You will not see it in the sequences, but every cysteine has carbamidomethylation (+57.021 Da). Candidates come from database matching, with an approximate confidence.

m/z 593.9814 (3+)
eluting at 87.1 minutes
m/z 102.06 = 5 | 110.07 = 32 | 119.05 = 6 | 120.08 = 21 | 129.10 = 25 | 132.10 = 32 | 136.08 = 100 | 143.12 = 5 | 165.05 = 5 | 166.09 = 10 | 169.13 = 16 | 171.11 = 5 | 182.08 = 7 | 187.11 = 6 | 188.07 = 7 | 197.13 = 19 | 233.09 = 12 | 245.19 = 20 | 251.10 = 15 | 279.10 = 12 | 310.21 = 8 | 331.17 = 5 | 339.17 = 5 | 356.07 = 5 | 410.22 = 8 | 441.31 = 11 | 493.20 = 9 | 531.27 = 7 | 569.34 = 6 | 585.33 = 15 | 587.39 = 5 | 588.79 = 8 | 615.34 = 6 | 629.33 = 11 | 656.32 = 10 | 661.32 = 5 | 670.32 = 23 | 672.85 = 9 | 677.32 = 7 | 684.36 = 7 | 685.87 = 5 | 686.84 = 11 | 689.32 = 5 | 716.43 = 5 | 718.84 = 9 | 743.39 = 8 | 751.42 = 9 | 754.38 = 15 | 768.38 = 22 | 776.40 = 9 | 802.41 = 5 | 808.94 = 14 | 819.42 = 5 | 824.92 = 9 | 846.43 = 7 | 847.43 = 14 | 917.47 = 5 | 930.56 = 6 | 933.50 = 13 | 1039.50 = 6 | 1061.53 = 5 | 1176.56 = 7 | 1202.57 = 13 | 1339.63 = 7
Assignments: 102.06 E immonium; 110.07 H immonium; 132.10 y1; 136.08 Y immonium; 143.12 int(VA-CO); 169.13 int(PV-CO); 171.11 int(VA); 197.13 int(PV); 245.19 y2; 251.10 a2; 279.10 b2; 310.21 int(PVL); 339.17 b5 2+; 441.31 y4; 493.20 int(PEEH); 661.32 b11-H2O 2+; 670.32 b11 2+; 677.32 b5; 718.84 b12 2+; 751.42 y13 2+; 768.38 b13 2+; 776.40 b6; 808.94 y14 2+; 824.92 b14 2+; 847.43 b7; 933.50 y8; 1202.57 b10; 1339.63 b11
Rank 1: YN[+0.9840]ELRVAPEEHPVLL - 99%
Mods: deamidation on N2 | Molecular formula: C81H126N20O25 | Theoretical neutral mass: 1778.9203 Da | Precursor error: +1.2 ppm | Share of listed intensity explained: 60% | Bond coverage: 10 of 14 | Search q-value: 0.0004 | Observed mass: 1778.922 Da | Residues the ladder does not order: E3-R5, P8-E10

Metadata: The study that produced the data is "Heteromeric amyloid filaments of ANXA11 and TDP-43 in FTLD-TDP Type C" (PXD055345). Derived from Homo sapiens. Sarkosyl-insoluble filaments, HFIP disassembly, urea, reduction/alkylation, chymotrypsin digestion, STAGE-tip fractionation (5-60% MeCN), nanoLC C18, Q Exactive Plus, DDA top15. Digestion enzyme: chymotrypsin. The spectra come from Q Exactive Plus, and fragmentation was by HCD.